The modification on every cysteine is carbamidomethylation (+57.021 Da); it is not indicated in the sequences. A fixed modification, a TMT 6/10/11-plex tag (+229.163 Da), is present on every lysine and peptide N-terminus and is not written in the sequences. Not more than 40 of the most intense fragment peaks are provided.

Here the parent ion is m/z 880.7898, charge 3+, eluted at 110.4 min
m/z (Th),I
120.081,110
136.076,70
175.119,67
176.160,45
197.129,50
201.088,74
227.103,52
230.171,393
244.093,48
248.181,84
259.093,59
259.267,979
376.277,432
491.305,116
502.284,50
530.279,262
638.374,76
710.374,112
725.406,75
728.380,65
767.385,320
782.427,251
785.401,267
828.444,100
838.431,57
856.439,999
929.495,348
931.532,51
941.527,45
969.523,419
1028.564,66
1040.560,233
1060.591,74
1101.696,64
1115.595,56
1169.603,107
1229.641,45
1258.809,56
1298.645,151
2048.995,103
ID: GGGEPTGALAEEINSVFGSFDK (99%)
Chemical formula: C111[13C]8H184N26[15N]2O39
Theoretical neutral mass: 2639.3485 Da
Matched intensity: 77%
Bond coverage: 17 of 21
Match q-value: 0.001
From protein: Superoxide dismutase [Mn] (sodA, P54375)
Protein's organism: Bacillus subtilis
Neutral mass: 2639.348 Da
Termini: one end was not made by the enzyme
Peak annotations: 376.28 [y1] | 491.31 [y2] | 638.37 [y3] | 725.41 [y4] | 782.43 [y5] | 929.50 [y6] | 1028.56 [y7] | 1115.60 [y8] | 1229.64 [y9] | 530.28 [b4] | 728.38 [b6] | 785.40 [b7] | 856.44 [b8] | 969.52 [b9] | 1040.56 [b10] | 1169.60 [b11] | 1298.65 [b12] | 710.37 [b6-18] | 767.39 [b7-18] | 838.43 [b8-18] | 502.28 [a4] | 828.44 [a8] | 941.53 [a9] | 201.09 [int(AE)] | 227.10 [int(EP)] | 244.09 [int(GGE)] | 259.09 [int(EE)] | 120.08 [imm(F)] | 230.17 [tag ion]

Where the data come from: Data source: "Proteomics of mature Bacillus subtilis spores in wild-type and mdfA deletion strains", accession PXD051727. The biological source of the sample is Bacillus subtilis PY79. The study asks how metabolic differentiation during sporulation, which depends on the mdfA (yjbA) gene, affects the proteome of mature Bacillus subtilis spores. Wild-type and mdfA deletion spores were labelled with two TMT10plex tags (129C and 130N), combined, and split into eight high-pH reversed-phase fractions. Sample conditions: strain: PY79; material: mature spores; extract: high pH reversed-phase peptide fraction; fraction: 4. Digest: trypsin. Data were collected on Orbitrap Fusion.